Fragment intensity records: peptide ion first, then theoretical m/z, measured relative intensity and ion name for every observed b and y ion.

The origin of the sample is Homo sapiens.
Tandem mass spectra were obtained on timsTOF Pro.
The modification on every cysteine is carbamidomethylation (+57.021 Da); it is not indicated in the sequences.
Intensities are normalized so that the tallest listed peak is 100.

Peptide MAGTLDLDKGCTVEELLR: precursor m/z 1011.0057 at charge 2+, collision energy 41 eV
474.238 13 (b5)
589.265 69 (b6)
1002.492 100 (b10)
1432.746 58 (y12)
1547.773 51 (y13)

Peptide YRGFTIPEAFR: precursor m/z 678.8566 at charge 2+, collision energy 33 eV
393.224 31 (y3)
522.267 27 (y4)
524.262 16 (b4)
619.320 100 (y5)
732.404 59 (y6)
738.393 29 (b6)
833.452 33 (y7)
964.489 67 (b8)
980.520 29 (y8)
1035.526 12 (b9)
1037.542 12 (y9)
1182.594 13 (b10)

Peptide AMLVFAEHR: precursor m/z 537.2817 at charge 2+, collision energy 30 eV
203.085 12 (b2)
312.178 66 (y2)
316.169 16 (b3)
415.237 38 (b4)
441.220 11 (y3)
512.258 23 (y4)
659.326 100 (y5)
758.394 36 (y6)
871.478 27 (y7)